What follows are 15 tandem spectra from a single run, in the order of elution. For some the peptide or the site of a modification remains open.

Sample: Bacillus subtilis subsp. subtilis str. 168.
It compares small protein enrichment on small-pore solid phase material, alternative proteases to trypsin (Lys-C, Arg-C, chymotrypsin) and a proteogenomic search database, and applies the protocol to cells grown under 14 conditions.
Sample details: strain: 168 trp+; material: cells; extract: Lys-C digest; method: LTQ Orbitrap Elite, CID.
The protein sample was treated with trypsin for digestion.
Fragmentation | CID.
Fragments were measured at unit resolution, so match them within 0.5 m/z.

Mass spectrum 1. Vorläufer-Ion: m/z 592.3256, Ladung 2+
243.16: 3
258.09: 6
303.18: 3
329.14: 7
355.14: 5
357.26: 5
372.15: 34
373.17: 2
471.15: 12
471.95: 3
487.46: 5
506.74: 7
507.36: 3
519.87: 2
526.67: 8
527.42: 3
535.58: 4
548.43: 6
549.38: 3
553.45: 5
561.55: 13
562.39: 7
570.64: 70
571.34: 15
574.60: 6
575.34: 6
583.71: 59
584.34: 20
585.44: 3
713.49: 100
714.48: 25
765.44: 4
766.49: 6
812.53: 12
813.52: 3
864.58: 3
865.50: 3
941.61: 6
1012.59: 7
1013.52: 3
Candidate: [Carbamyl]-AQEVPEAIRK (confidence 85%)
PTMs: carbamylation on the N-terminus
Monoisotopic mass: 1182.6357 Da
Precursor error: +0.8 ppm
Intensity explained: 57%
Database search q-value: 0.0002
Ions assigned:
243.16: 3 <b2>
258.09: 6 <unknown>
303.18: 3 <y2>
329.14: 7 <unknown>
355.14: 5 <b3-NH3>
357.26: 5 <y6++>
372.15: 34 <b3>
373.17: 2 <b3 M+1>
471.15: 12 <b4>
471.95: 3 <b4 M+1>
487.46: 5 <y4>
506.74: 7 <unknown>
507.36: 3 <unknown>
519.87: 2 <unknown>
526.67: 8 <unknown>
527.42: 3 <unknown>
535.58: 4 <unknown>
548.43: 6 <unknown>
549.38: 3 <unknown>
553.45: 5 <unknown>
561.55: 13 <unknown>
562.39: 7 <unknown>
570.64: 70 <unknown>
571.34: 15 <unknown>
574.60: 6 <unknown>
575.34: 6 <unknown>
583.71: 59 <parent-H2O++>
584.34: 20 <unknown>
585.44: 3 <unknown>
713.49: 100 <y6>
714.48: 25 <y6 M+1>
765.44: 4 <unknown>
766.49: 6 <unknown>
812.53: 12 <y7>
813.52: 3 <y7 M+1>
864.58: 3 <b8-NH3>
865.50: 3 <unknown>
941.61: 6 <y8>
1012.59: 7 <unknown>
1013.52: 3 <unknown>

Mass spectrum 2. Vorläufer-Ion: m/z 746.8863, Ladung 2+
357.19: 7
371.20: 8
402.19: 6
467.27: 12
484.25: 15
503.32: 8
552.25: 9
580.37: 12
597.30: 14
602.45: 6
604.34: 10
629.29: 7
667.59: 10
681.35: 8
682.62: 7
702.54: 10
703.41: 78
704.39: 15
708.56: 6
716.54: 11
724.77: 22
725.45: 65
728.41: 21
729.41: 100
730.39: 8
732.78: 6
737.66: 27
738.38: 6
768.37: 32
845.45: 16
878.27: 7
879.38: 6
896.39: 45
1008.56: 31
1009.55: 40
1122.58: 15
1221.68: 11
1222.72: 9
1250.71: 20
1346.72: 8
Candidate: AK[Carbamyl]QLIQSEEEFK (confidence 50%) / [Carbamyl]-AKQLIQSEEEFK (confidence 35%)
Too few site-determining ions to place the modification firmly.
Ions assigned (top candidate):
357.19: 7 <unknown>
371.20: 8 <b3>
402.19: 6 <unknown>
467.27: 12 <b4-NH3>
484.25: 15 <b4>
503.32: 8 <unknown>
552.25: 9 <y4>
580.37: 12 <b5-NH3>
597.30: 14 <b5>
602.45: 6 <unknown>
604.34: 10 <unknown>
629.29: 7 <unknown>
667.59: 10 <unknown>
681.35: 8 <y5>
682.62: 7 <unknown>
702.54: 10 <y11-H2O++>
703.41: 78 <unknown>
704.39: 15 <unknown>
708.56: 6 <b6-NH3>
716.54: 11 <unknown>
724.77: 22 <unknown>
725.45: 65 <b6>
728.41: 21 <unknown>
729.41: 100 <unknown>
730.39: 8 <unknown>
732.78: 6 <unknown>
737.66: 27 <parent-H2O++>
738.38: 6 <unknown>
768.37: 32 <y6>
845.45: 16 <unknown>
878.27: 7 <y7-H2O>
879.38: 6 <unknown>
896.39: 45 <y7>
1008.56: 31 <unknown>
1009.55: 40 <y8>
1122.58: 15 <y9>
1221.68: 11 <unknown>
1222.72: 9 <unknown>
1250.71: 20 <y10>
1346.72: 8 <b11>

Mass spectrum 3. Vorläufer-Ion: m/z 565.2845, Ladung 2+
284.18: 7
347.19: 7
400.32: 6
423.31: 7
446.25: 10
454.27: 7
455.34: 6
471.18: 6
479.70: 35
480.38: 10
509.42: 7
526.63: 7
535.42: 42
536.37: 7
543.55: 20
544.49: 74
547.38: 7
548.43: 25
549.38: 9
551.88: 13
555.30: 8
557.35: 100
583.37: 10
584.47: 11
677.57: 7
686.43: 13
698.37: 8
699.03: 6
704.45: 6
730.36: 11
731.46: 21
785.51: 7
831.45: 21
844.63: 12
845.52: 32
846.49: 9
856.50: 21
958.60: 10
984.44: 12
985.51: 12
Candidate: [Carbamyl]-EINFEAVHK (confidence 35%)
Ions assigned:
284.18: 7 <y2>
347.19: 7 <unknown>
400.32: 6 <b3>
423.31: 7 <unknown>
446.25: 10 <unknown>
454.27: 7 <y4>
455.34: 6 <unknown>
471.18: 6 <unknown>
479.70: 35 <y8++>
480.38: 10 <unknown>
509.42: 7 <unknown>
526.63: 7 <unknown>
535.42: 42 <unknown>
536.37: 7 <unknown>
543.55: 20 <unknown>
544.49: 74 <unknown>
547.38: 7 <b4>
548.43: 25 <unknown>
549.38: 9 <unknown>
551.88: 13 <unknown>
555.30: 8 <unknown>
557.35: 100 <unknown>
583.37: 10 <y5>
584.47: 11 <unknown>
677.57: 7 <unknown>
686.43: 13 <unknown>
698.37: 8 <unknown>
699.03: 6 <unknown>
704.45: 6 <unknown>
730.36: 11 <y6 or b6-NH3>
731.46: 21 <unknown>
785.51: 7 <unknown>
831.45: 21 <unknown>
844.63: 12 <y7>
845.52: 32 <unknown>
846.49: 9 <unknown>
856.50: 21 <unknown>
958.60: 10 <unknown>
984.44: 12 <unknown>
985.51: 12 <unknown>

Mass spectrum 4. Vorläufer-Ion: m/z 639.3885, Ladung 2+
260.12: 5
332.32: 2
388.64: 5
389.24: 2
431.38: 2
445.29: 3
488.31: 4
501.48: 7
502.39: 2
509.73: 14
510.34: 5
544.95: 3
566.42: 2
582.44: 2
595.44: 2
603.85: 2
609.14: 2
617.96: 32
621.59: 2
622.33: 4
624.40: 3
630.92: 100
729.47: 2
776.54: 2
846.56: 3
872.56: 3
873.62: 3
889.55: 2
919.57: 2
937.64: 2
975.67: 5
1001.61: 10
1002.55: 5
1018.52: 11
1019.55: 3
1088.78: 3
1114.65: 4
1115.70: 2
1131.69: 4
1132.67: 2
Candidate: [Carbamyl]-RVHINILEIK (confidence 80%)
Ions assigned:
260.12: 5 <y2>
332.32: 2 <unknown>
388.64: 5 <unknown>
389.24: 2 <y3>
431.38: 2 <unknown>
445.29: 3 <unknown>
488.31: 4 <unknown>
501.48: 7 <unknown>
502.39: 2 <unknown>
509.73: 14 <b8++>
510.34: 5 <unknown>
544.95: 3 <unknown>
566.42: 2 <unknown>
582.44: 2 <unknown>
595.44: 2 <unknown>
603.85: 2 <unknown>
609.14: 2 <unknown>
617.96: 32 <unknown>
621.59: 2 <unknown>
622.33: 4 <unknown>
624.40: 3 <unknown>
630.92: 100 <unknown>
729.47: 2 <y6>
776.54: 2 <b6>
846.56: 3 <unknown>
872.56: 3 <b7-NH3>
873.62: 3 <unknown>
889.55: 2 <b7>
919.57: 2 <unknown>
937.64: 2 <unknown>
975.67: 5 <unknown>
1001.61: 10 <b8-NH3>
1002.55: 5 <b8-NH3 M+1>
1018.52: 11 <b8>
1019.55: 3 <b8 M+1>
1088.78: 3 <unknown>
1114.65: 4 <b9-NH3>
1115.70: 2 <b9-NH3 M+1>
1131.69: 4 <b9>
1132.67: 2 <b9 M+1>

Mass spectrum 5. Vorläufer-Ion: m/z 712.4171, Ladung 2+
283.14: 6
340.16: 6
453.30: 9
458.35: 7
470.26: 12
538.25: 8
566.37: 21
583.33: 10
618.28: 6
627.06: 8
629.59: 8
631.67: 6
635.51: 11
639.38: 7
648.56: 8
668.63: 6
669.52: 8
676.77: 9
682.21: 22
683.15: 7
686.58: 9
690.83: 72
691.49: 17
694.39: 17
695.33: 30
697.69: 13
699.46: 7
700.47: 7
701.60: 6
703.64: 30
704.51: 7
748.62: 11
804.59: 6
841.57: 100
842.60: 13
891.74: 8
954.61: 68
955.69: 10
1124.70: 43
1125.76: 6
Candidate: [Carbamyl]-KQGILPDNGVVLK (confidence 60%) / K[Carbamyl]QGILPDNGVVLK (confidence 25%)
Too few site-determining ions to place the modification firmly.
Ions assigned (top candidate):
283.14: 6 <b2-NH3>
340.16: 6 <b3-NH3>
453.30: 9 <b4-NH3>
458.35: 7 <y4>
470.26: 12 <b4>
538.25: 8 <unknown>
566.37: 21 <b5-NH3>
583.33: 10 <b5>
618.28: 6 <unknown>
627.06: 8 <y12++>
629.59: 8 <y6>
631.67: 6 <unknown>
635.51: 11 <unknown>
639.38: 7 <b12++>
648.56: 8 <unknown>
668.63: 6 <unknown>
669.52: 8 <unknown>
676.77: 9 <unknown>
682.21: 22 <unknown>
683.15: 7 <unknown>
686.58: 9 <unknown>
690.83: 72 <unknown>
691.49: 17 <unknown>
694.39: 17 <unknown>
695.33: 30 <unknown>
697.69: 13 <unknown>
699.46: 7 <unknown>
700.47: 7 <unknown>
701.60: 6 <unknown>
703.64: 30 <parent-H2O++>
704.51: 7 <unknown>
748.62: 11 <unknown>
804.59: 6 <unknown>
841.57: 100 <y8>
842.60: 13 <y8 M+1>
891.74: 8 <unknown>
954.61: 68 <y9>
955.69: 10 <y9 M+1>
1124.70: 43 <y11>
1125.76: 6 <y11 M+1>

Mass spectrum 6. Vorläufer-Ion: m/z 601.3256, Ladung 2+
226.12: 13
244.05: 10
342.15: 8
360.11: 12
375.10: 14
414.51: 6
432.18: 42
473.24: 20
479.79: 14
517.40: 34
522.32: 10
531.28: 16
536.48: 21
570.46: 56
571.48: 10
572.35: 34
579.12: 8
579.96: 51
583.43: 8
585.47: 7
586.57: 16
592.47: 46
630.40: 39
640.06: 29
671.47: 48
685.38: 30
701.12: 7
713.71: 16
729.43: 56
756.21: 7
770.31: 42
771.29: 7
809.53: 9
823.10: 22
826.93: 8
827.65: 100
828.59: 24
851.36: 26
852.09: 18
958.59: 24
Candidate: [Carbamyl]-TASGIVLPDSAK (confidence 40%)
Ions assigned:
226.12: 13 <unknown>
244.05: 10 <unknown>
342.15: 8 <b4-H2O>
360.11: 12 <b4>
375.10: 14 <unknown>
414.51: 6 <unknown>
432.18: 42 <unknown>
473.24: 20 <b5>
479.79: 14 <unknown>
517.40: 34 <y5>
522.32: 10 <unknown>
531.28: 16 <unknown>
536.48: 21 <unknown>
570.46: 56 <unknown>
571.48: 10 <unknown>
572.35: 34 <b6>
579.12: 8 <unknown>
579.96: 51 <unknown>
583.43: 8 <unknown>
585.47: 7 <unknown>
586.57: 16 <unknown>
592.47: 46 <parent-H2O++>
630.40: 39 <y6>
640.06: 29 <unknown>
671.47: 48 <unknown>
685.38: 30 <b7>
701.12: 7 <unknown>
713.71: 16 <unknown>
729.43: 56 <y7>
756.21: 7 <unknown>
770.31: 42 <unknown>
771.29: 7 <unknown>
809.53: 9 <unknown>
823.10: 22 <unknown>
826.93: 8 <unknown>
827.65: 100 <unknown>
828.59: 24 <unknown>
851.36: 26 <unknown>
852.09: 18 <unknown>
958.59: 24 <unknown>

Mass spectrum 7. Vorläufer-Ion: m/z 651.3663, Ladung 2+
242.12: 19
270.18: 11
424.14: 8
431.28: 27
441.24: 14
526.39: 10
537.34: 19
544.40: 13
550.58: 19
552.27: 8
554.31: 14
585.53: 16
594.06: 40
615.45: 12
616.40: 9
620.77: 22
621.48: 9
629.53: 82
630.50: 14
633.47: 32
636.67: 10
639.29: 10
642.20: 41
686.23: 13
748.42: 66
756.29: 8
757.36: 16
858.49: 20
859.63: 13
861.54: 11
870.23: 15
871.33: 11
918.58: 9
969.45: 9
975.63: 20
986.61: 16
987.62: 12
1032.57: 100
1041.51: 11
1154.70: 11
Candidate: [Carbamidomethyl]-VIGGGLPVGAYGGK (confidence 65%)
Ions assigned:
242.12: 19 <a2>
270.18: 11 <b2>
424.14: 8 <y4>
431.28: 27 <y9++>
441.24: 14 <b5>
526.39: 10 <a6>
537.34: 19 <b6-NH3>
544.40: 13 <unknown>
550.58: 19 <unknown>
552.27: 8 <y6>
554.31: 14 <b6>
585.53: 16 <unknown>
594.06: 40 <unknown>
615.45: 12 <unknown>
616.40: 9 <unknown>
620.77: 22 <unknown>
621.48: 9 <unknown>
629.53: 82 <unknown>
630.50: 14 <unknown>
633.47: 32 <b7-H2O>
636.67: 10 <unknown>
639.29: 10 <unknown>
642.20: 41 <parent-H2O++>
686.23: 13 <unknown>
748.42: 66 <y8>
756.29: 8 <unknown>
757.36: 16 <unknown>
858.49: 20 <unknown>
859.63: 13 <unknown>
861.54: 11 <y9>
870.23: 15 <unknown>
871.33: 11 <unknown>
918.58: 9 <y10>
969.45: 9 <unknown>
975.63: 20 <y11>
986.61: 16 <unknown>
987.62: 12 <unknown>
1032.57: 100 <y12>
1041.51: 11 <b11>
1154.70: 11 <unknown>

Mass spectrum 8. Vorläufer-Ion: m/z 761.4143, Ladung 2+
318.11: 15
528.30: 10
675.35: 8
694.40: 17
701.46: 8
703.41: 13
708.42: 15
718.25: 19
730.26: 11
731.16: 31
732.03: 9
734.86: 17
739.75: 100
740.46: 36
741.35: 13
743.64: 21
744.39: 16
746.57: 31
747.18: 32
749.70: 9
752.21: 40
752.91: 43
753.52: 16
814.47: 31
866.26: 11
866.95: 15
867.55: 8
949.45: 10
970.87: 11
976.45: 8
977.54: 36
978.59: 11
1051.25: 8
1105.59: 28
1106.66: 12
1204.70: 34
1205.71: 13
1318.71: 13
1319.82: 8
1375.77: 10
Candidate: [Carbamyl]-LVARMSLYQVNGK (confidence 60%)
Ions assigned:
318.11: 15 <y3>
528.30: 10 <y5-NH3>
675.35: 8 <unknown>
694.40: 17 <unknown>
701.46: 8 <b6>
703.41: 13 <unknown>
708.42: 15 <y6>
718.25: 19 <unknown>
730.26: 11 <unknown>
731.16: 31 <unknown>
732.03: 9 <unknown>
734.86: 17 <unknown>
739.75: 100 <unknown>
740.46: 36 <unknown>
741.35: 13 <unknown>
743.64: 21 <unknown>
744.39: 16 <unknown>
746.57: 31 <unknown>
747.18: 32 <unknown>
749.70: 9 <unknown>
752.21: 40 <parent-H2O++>
752.91: 43 <unknown>
753.52: 16 <unknown>
814.47: 31 <b7>
866.26: 11 <unknown>
866.95: 15 <unknown>
867.55: 8 <unknown>
949.45: 10 <unknown>
970.87: 11 <unknown>
976.45: 8 <unknown>
977.54: 36 <b8>
978.59: 11 <b8 M+1>
1051.25: 8 <unknown>
1105.59: 28 <b9>
1106.66: 12 <b9 M+1>
1204.70: 34 <b10>
1205.71: 13 <b10 M+1>
1318.71: 13 <b11>
1319.82: 8 <b11 M+1>
1375.77: 10 <b12>

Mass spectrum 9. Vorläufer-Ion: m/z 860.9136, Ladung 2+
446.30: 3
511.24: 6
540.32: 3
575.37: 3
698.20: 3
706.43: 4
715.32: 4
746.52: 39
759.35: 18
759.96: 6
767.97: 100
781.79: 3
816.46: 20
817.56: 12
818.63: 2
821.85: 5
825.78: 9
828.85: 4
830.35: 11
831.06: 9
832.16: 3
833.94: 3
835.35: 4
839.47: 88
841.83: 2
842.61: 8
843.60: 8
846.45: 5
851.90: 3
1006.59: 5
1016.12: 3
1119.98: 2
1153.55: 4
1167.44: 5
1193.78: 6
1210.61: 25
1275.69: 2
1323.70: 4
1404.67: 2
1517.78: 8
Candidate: GEPNLGFK[Carbamyl]EMEEIGK (confidence 90%)
PTMs: carbamylation on K8
Monoisotopic mass: 1719.8138 Da
Precursor error: -0.7 ppm
Intensity explained: 38%
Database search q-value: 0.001
Ions assigned:
446.30: 3 <y4>
511.24: 6 <b5>
540.32: 3 <a6>
575.37: 3 <y5>
698.20: 3 <unknown>
706.43: 4 <y6>
715.32: 4 <b7>
746.52: 39 <unknown>
759.35: 18 <unknown>
759.96: 6 <unknown>
767.97: 100 <y13++>
781.79: 3 <unknown>
816.46: 20 <unknown>
817.56: 12 <unknown>
818.63: 2 <unknown>
821.85: 5 <unknown>
825.78: 9 <unknown>
828.85: 4 <unknown>
830.35: 11 <unknown>
831.06: 9 <unknown>
832.16: 3 <unknown>
833.94: 3 <unknown>
835.35: 4 <y7>
839.47: 88 <unknown>
841.83: 2 <unknown>
842.61: 8 <unknown>
843.60: 8 <unknown>
846.45: 5 <unknown>
851.90: 3 <parent-H2O++>
1006.59: 5 <y8>
1016.12: 3 <unknown>
1119.98: 2 <unknown>
1153.55: 4 <y9>
1167.44: 5 <unknown>
1193.78: 6 <unknown>
1210.61: 25 <y10>
1275.69: 2 <b11>
1323.70: 4 <y11>
1404.67: 2 <b12>
1517.78: 8 <unknown>

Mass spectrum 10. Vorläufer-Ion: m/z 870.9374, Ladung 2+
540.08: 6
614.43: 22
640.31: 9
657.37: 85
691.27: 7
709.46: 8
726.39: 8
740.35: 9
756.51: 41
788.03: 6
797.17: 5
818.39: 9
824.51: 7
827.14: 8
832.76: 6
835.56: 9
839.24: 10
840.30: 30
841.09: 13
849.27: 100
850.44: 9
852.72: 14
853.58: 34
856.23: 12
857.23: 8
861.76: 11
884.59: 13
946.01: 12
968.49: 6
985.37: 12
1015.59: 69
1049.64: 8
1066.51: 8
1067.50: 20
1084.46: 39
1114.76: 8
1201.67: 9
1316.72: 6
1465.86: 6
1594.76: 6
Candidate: FNYDSVMQVPK[Carbamyl]IEK (confidence 90%)
PTMs: carbamylation on K11
Monoisotopic mass: 1739.8553 Da
Precursor error: +2.9 ppm
Intensity explained: 59%
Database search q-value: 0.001
Ions assigned:
540.08: 6 <b4>
614.43: 22 <unknown>
640.31: 9 <y5-NH3>
657.37: 85 <y5>
691.27: 7 <unknown>
709.46: 8 <b6-NH3>
726.39: 8 <b6>
740.35: 9 <y12++>
756.51: 41 <y6>
788.03: 6 <unknown>
797.17: 5 <unknown>
818.39: 9 <unknown>
824.51: 7 <unknown>
827.14: 8 <unknown>
832.76: 6 <unknown>
835.56: 9 <unknown>
839.24: 10 <b7-H2O>
840.30: 30 <b7-NH3>
841.09: 13 <unknown>
849.27: 100 <unknown>
850.44: 9 <unknown>
852.72: 14 <unknown>
853.58: 34 <unknown>
856.23: 12 <unknown>
857.23: 8 <unknown>
861.76: 11 <parent-H2O++>
884.59: 13 <y7>
946.01: 12 <unknown>
968.49: 6 <b8-NH3>
985.37: 12 <b8>
1015.59: 69 <y8>
1049.64: 8 <unknown>
1066.51: 8 <b9-H2O>
1067.50: 20 <b9-NH3>
1084.46: 39 <b9>
1114.76: 8 <y9>
1201.67: 9 <y10>
1316.72: 6 <y11>
1465.86: 6 <b12>
1594.76: 6 <b13>

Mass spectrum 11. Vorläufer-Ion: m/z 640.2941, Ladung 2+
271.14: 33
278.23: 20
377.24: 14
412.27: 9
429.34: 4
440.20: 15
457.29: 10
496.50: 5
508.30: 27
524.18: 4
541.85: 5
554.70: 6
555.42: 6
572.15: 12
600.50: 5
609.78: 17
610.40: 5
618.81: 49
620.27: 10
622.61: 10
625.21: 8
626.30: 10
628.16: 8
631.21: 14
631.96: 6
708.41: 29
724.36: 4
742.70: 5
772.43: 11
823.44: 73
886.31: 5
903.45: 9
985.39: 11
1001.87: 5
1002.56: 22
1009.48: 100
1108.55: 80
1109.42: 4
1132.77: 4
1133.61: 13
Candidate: [Carbamyl]-QVWDAEMVMK (confidence 85%)
PTMs: carbamylation on the N-terminus
Monoisotopic mass: 1278.5737 Da
Precursor error: -0.0 ppm
Intensity explained: 77%
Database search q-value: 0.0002
Ions assigned:
271.14: 33 <b2>
278.23: 20 <y2>
377.24: 14 <y3>
412.27: 9 <y7++>
429.34: 4 <a3>
440.20: 15 <b3-NH3>
457.29: 10 <b3>
496.50: 5 <unknown>
508.30: 27 <y4>
524.18: 4 <unknown>
541.85: 5 <unknown>
554.70: 6 <y9++>
555.42: 6 <unknown>
572.15: 12 <unknown>
600.50: 5 <unknown>
609.78: 17 <unknown>
610.40: 5 <unknown>
618.81: 49 <unknown>
620.27: 10 <y5-NH3>
622.61: 10 <unknown>
625.21: 8 <unknown>
626.30: 10 <b5-NH3>
628.16: 8 <unknown>
631.21: 14 <parent-H2O++>
631.96: 6 <unknown>
708.41: 29 <y6>
724.36: 4 <unknown>
742.70: 5 <unknown>
772.43: 11 <b6>
823.44: 73 <y7>
886.31: 5 <b7-NH3>
903.45: 9 <b7>
985.39: 11 <b8-NH3>
1001.87: 5 <unknown>
1002.56: 22 <b8>
1009.48: 100 <y8>
1108.55: 80 <y9>
1109.42: 4 <y9 M+1>
1132.77: 4 <unknown>
1133.61: 13 <b9>

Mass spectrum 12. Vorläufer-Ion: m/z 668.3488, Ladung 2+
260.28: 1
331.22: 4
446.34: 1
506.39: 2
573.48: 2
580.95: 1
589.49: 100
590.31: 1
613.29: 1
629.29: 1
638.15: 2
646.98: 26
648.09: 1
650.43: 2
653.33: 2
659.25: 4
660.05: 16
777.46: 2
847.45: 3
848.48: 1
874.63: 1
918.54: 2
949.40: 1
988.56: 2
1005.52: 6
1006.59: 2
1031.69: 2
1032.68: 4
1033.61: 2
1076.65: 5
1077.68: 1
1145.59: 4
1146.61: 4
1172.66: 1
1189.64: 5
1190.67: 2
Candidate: [Carbamyl]-DFRSDLLDAIK (confidence 85%)
PTMs: carbamylation on the N-terminus
Monoisotopic mass: 1334.6830 Da
Precursor error: +0.0 ppm
Intensity explained: 59%
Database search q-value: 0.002
Ions assigned:
260.28: 1 <y2>
331.22: 4 <y3>
446.34: 1 <y4>
506.39: 2 <unknown>
573.48: 2 <unknown>
580.95: 1 <unknown>
589.49: 100 <y10++>
590.31: 1 <unknown>
613.29: 1 <unknown>
629.29: 1 <unknown>
638.15: 2 <unknown>
646.98: 26 <unknown>
648.09: 1 <unknown>
650.43: 2 <unknown>
653.33: 2 <unknown>
659.25: 4 <unknown>
660.05: 16 <unknown>
777.46: 2 <b6>
847.45: 3 <unknown>
848.48: 1 <unknown>
874.63: 1 <unknown>
918.54: 2 <unknown>
949.40: 1 <unknown>
988.56: 2 <unknown>
1005.52: 6 <b8>
1006.59: 2 <b8 M+1>
1031.69: 2 <unknown>
1032.68: 4 <unknown>
1033.61: 2 <unknown>
1076.65: 5 <b9>
1077.68: 1 <b9 M+1>
1145.59: 4 <unknown>
1146.61: 4 <unknown>
1172.66: 1 <b10-NH3>
1189.64: 5 <b10>
1190.67: 2 <b10 M+1>

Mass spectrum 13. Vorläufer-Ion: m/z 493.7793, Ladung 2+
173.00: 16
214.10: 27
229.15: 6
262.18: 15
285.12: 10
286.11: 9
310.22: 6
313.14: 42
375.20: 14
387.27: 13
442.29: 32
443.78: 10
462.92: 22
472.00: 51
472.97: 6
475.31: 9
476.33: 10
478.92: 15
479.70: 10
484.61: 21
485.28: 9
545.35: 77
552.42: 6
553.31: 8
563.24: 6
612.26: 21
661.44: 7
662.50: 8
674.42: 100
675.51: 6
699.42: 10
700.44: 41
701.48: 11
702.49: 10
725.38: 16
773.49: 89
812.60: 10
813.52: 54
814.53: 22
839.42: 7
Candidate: [Carbamyl]-GIVEGLLDK (confidence 85%)
PTMs: carbamylation on the N-terminus
Monoisotopic mass: 985.5444 Da
Precursor error: -0.4 ppm
Intensity explained: 57%
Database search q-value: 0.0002
Ions assigned:
173.00: 16 <unknown>
214.10: 27 <b2>
229.15: 6 <unknown>
262.18: 15 <y2>
285.12: 10 <a3>
286.11: 9 <unknown>
310.22: 6 <unknown>
313.14: 42 <b3>
375.20: 14 <y3>
387.27: 13 <y7++>
442.29: 32 <b4>
443.78: 10 <y8++>
462.92: 22 <unknown>
472.00: 51 <unknown>
472.97: 6 <unknown>
475.31: 9 <unknown>
476.33: 10 <unknown>
478.92: 15 <unknown>
479.70: 10 <unknown>
484.61: 21 <parent-H2O++>
485.28: 9 <unknown>
545.35: 77 <y5>
552.42: 6 <unknown>
553.31: 8 <unknown>
563.24: 6 <unknown>
612.26: 21 <b6>
661.44: 7 <unknown>
662.50: 8 <unknown>
674.42: 100 <y6>
675.51: 6 <y6 M+1>
699.42: 10 <unknown>
700.44: 41 <unknown>
701.48: 11 <unknown>
702.49: 10 <unknown>
725.38: 16 <b7>
773.49: 89 <y7>
812.60: 10 <unknown>
813.52: 54 <unknown>
814.53: 22 <unknown>
839.42: 7 <unknown>

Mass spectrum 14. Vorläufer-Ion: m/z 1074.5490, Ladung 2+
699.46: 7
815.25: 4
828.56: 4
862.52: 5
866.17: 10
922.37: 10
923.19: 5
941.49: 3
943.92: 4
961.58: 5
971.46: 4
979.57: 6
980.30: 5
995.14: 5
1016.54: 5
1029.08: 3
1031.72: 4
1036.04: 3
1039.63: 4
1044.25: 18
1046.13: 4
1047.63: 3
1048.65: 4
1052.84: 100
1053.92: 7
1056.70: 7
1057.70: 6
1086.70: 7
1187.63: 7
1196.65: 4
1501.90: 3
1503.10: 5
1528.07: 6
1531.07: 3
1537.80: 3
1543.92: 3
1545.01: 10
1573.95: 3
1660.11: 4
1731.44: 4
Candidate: [Carbamyl]-GGNTAIAAYVTPETADIEALK (confidence 35%)
Ions assigned:
699.46: 7 <b8>
815.25: 4 <unknown>
828.56: 4 <unknown>
862.52: 5 <b9>
866.17: 10 <unknown>
922.37: 10 <unknown>
923.19: 5 <unknown>
941.49: 3 <unknown>
943.92: 4 <unknown>
961.58: 5 <b10>
971.46: 4 <unknown>
979.57: 6 <unknown>
980.30: 5 <unknown>
995.14: 5 <unknown>
1016.54: 5 <unknown>
1029.08: 3 <unknown>
1031.72: 4 <unknown>
1036.04: 3 <unknown>
1039.63: 4 <unknown>
1044.25: 18 <unknown>
1046.13: 4 <unknown>
1047.63: 3 <unknown>
1048.65: 4 <unknown>
1052.84: 100 <unknown>
1053.92: 7 <unknown>
1056.70: 7 <unknown>
1057.70: 6 <unknown>
1086.70: 7 <y10>
1187.63: 7 <y11>
1196.65: 4 <unknown>
1501.90: 3 <unknown>
1503.10: 5 <unknown>
1528.07: 6 <unknown>
1531.07: 3 <unknown>
1537.80: 3 <unknown>
1543.92: 3 <unknown>
1545.01: 10 <unknown>
1573.95: 3 <y15-H2O>
1660.11: 4 <unknown>
1731.44: 4 <unknown>

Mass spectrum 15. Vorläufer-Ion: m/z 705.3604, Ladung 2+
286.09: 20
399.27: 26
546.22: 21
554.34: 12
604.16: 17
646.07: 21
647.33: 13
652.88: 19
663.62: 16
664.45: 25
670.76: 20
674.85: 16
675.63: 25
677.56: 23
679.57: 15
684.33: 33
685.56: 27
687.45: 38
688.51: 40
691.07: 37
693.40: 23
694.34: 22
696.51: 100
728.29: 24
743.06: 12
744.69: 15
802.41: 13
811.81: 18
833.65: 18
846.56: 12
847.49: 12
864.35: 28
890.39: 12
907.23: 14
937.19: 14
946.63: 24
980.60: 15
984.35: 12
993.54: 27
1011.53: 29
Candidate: [Carbamyl]-ELLFSLSEAETK (confidence 40%)
Ions assigned:
286.09: 20 <b2>
399.27: 26 <b3>
546.22: 21 <b4>
554.34: 12 <unknown>
604.16: 17 <unknown>
646.07: 21 <unknown>
647.33: 13 <y6-NH3>
652.88: 19 <unknown>
663.62: 16 <unknown>
664.45: 25 <y6>
670.76: 20 <unknown>
674.85: 16 <unknown>
675.63: 25 <unknown>
677.56: 23 <unknown>
679.57: 15 <unknown>
684.33: 33 <unknown>
685.56: 27 <unknown>
687.45: 38 <unknown>
688.51: 40 <unknown>
691.07: 37 <unknown>
693.40: 23 <unknown>
694.34: 22 <unknown>
696.51: 100 <parent-H2O++>
728.29: 24 <b6-H2O>
743.06: 12 <unknown>
744.69: 15 <unknown>
802.41: 13 <unknown>
811.81: 18 <unknown>
833.65: 18 <b7>
846.56: 12 <unknown>
847.49: 12 <y8-NH3>
864.35: 28 <y8>
890.39: 12 <unknown>
907.23: 14 <unknown>
937.19: 14 <unknown>
946.63: 24 <unknown>
980.60: 15 <unknown>
984.35: 12 <unknown>
993.54: 27 <y9-H2O>
1011.53: 29 <y9>